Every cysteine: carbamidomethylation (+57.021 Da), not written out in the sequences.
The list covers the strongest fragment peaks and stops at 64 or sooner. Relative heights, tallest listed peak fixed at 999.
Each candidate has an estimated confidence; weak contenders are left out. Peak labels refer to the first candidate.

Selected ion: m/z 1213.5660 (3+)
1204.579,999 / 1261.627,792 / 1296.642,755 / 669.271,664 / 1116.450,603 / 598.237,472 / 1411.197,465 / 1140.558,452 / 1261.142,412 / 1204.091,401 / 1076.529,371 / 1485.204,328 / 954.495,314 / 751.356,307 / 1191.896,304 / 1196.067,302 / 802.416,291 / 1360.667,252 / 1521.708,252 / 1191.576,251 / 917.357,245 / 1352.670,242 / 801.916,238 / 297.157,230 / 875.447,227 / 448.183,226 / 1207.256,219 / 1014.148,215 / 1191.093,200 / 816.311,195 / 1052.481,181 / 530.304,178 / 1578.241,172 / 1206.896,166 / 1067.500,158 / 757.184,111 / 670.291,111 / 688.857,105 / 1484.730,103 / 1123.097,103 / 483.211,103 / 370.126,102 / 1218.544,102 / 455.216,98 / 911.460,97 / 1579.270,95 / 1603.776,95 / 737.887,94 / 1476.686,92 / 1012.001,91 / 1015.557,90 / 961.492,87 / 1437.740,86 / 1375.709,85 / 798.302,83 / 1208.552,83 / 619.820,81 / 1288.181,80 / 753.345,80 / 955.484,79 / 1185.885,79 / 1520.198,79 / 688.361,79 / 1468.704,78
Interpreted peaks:
530.304,y5
619.820,y12++
1375.709,y13
688.361,y13++
737.887,y14++
801.916,y16++
875.447,y17++
954.495,y19++
1012.001,y20++
1140.558,y22++
1204.579,y23++
1261.142,y24++
1296.642,y25++
1360.667,y26++
1411.197,y27++
1476.686,y28++
1067.500,y21-NH3++
1196.067,y23-NH3++
370.126,b3-H2O
483.211,b4-H2O
598.237,b5-H2O
669.271,b6-H2O
688.857,y13++ iso1
802.416,y16++ iso1
ID: Q(deam)EELDAMTQALQEQDSAFGAVHAQMHAAVGQLGR, probable
Calculated monoisotopic mass: 3637.6889 Da; Precursor mass error: -3.5 ppm; Backbone bonds with an ion: 15 of 33; From protein: Protein PML (PML, P29590); Position in protein: 237-270; Precursor neutral mass: 3637.676 Da

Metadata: organism=Homo sapiens. Recorded for this sample: strain: U2OS; treatment: hydroxyurea; time: 2 h; extract: His10-SUMO-2 conjugate purification (denaturing). Proteins were proteolysed with trypsin. Fragmented using HCD.